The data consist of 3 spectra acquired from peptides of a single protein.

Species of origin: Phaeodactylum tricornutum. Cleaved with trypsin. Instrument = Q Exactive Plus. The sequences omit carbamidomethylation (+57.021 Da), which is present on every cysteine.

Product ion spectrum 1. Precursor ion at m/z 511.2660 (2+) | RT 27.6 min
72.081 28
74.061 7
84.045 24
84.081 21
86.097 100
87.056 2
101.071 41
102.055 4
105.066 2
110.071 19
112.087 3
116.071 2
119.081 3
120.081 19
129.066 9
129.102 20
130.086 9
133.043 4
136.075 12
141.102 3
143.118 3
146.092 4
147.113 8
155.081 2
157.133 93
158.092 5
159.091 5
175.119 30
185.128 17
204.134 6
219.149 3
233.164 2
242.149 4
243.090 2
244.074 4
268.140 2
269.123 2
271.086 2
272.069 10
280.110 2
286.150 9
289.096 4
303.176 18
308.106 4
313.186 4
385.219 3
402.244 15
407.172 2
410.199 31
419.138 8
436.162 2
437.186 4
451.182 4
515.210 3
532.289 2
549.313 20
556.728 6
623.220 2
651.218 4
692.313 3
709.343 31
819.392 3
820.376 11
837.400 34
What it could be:
1. AIQCFVQR: firm, 98%
Interpreted peaks:
  72.081 immonium V
  84.045 immonium Q-NH3
  86.097 immonium L/I
  101.071 immonium Q
  112.087 immonium R-NH3
  120.081 immonium F
  133.043 immonium C(cam)
  157.133 a2
  158.092 y1-NH3
  175.119 y1
  185.128 b2
  242.149 int(IQ)
  280.110 int(CF-CO)
  286.150 y2-NH3
  289.096 int(QC)
  303.176 y2
  308.106 int(CF)
  313.186 b3
  385.219 y3-NH3
  402.244 y3
  407.172 int(CFV)
  436.162 int(QCF)
  532.289 y4-NH3
  549.313 y4
  692.313 y5-NH3
  709.343 y5
  820.376 y6-NH3
  837.400 y6

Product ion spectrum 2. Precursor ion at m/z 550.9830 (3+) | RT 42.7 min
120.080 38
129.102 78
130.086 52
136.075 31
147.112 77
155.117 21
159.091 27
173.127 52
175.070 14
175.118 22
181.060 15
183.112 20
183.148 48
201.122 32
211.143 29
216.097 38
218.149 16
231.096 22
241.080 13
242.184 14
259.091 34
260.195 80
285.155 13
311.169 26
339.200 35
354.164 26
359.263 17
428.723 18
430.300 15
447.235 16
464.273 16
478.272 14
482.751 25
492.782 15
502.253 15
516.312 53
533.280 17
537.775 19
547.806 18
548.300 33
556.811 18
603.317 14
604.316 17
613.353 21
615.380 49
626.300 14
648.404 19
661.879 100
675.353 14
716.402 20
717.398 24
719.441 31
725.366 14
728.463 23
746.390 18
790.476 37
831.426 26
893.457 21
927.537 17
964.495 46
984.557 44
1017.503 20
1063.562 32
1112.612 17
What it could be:
1. LSQPLQGHAAAFAVLK: firm, 99%
Interpreted peaks:
  120.080 immonium F
  129.102 y1-H2O
  130.086 y1-NH3
  147.112 y1
  173.127 a2
  183.112 b2-H2O
  183.148 int(PL-CO)
  201.122 b2
  211.143 int(PL)
  216.097 int(SQ)
  242.184 y2-H2O
  260.195 y2
  311.169 b3-H2O
  339.200 int(QPL)
  359.263 y3
  430.300 y4
  464.273 y9^2+
  492.782 y10^2+
  533.280 int(PLQGH)
  548.300 y11-NH3^2+
  556.811 y11^2+
  604.316 int(PLQGHA)
  613.353 y12^2+
  648.404 y6
  661.879 y13^2+
  717.398 y14-NH3^2+
  719.441 y7
  790.476 y8
  927.537 y9
  984.557 y10
  1112.612 y11
Likely also present: DSTAM(+15.99)LWDLNEGKR/3 at m/z 551.26, with y1 175.118, y5 603.317, y6 716.402, y7 831.426, y8 1017.503

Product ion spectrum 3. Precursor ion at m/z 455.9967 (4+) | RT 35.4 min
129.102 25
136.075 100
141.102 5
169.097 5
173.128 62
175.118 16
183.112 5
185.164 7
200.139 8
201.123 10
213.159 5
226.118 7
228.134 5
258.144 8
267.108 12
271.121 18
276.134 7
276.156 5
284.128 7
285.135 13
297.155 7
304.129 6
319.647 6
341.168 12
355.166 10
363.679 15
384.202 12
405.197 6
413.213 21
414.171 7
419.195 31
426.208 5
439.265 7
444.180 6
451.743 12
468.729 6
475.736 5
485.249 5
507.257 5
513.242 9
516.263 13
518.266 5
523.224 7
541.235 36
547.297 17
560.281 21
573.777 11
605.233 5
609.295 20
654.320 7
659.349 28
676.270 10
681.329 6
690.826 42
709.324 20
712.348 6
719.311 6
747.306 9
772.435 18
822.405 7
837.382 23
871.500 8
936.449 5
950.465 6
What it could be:
1. IPGRDDPAQVIVFHEK: firm, 99%
Interpreted peaks:
  129.102 y1-H2O
  258.144 y2-H2O
  276.156 y2
  413.213 y3
  451.743 precursor-NH3^4+
  475.736 b9^2+
  516.263 b10-H2O^2+
  560.281 y4
  654.320 b6
  659.349 y5
  772.435 y6
  822.405 b8
  871.500 y7
  950.465 b9

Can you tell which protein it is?
Clathrin heavy chain linker core motif domain-containing protein (PTTT1_LOCUS16091, A0A8J9S407).

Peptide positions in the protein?
LSQPLQGHAAAFAVLK (174-189), IPGRDDPAQVIVFHEK (190-205), AIQCFVQR (473-480).

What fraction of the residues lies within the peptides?
Out of 521 residues, 40; that is 8%.